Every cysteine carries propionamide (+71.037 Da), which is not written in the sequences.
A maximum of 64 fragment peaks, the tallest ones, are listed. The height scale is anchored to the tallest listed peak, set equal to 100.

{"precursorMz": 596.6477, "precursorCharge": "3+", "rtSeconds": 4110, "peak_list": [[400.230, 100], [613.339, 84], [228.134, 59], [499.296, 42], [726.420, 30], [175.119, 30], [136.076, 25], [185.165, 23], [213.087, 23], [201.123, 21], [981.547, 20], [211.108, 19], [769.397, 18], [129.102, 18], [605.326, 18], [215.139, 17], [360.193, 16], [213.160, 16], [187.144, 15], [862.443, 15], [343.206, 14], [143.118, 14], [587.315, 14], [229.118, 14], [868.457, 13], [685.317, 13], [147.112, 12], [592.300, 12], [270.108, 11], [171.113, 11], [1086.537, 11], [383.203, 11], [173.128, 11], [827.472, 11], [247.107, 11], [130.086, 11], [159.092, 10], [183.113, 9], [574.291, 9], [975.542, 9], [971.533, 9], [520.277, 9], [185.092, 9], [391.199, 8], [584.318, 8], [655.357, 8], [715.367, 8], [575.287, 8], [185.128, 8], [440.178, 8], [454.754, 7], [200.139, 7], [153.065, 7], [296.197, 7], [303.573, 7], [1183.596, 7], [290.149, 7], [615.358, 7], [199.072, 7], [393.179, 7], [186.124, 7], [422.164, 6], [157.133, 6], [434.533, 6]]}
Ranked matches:
1. VQYTLPDGSTLNVGPAR (99%)
Modified residues: none | Formula: C78H126N22O26 | Calculated mass: 1786.9214 Da | Explained intensity: 58% | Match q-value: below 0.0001 | Measured neutral mass: 1786.921 Da
Annotation: y1 175.119; y3 343.206; y4 400.230; y5 499.296; y6 613.339; y7 726.420; y8 827.472; y10 971.533; y11 1086.537; y12 1183.596; y12++ 592.300; b2 228.134; b3 391.199; b5 605.326; y4-NH3 383.203; b2-NH3 211.108; b5-H2O 587.315; a2 200.139; PD-CO internal 185.092; TL-CO internal 187.144; PD internal 213.087; TL internal 215.139; PDG internal 270.108; Y immonium 136.076

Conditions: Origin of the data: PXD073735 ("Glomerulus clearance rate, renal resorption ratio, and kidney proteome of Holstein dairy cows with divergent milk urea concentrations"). Derived from Bos taurus. Recorded for this sample: strain: German Holstein; material: kidney cortex and medulla; medium: total mixed ration, 15% crude protein. The peptides result from digestion with trypsin. Mass spectrometer: Q Exactive HF.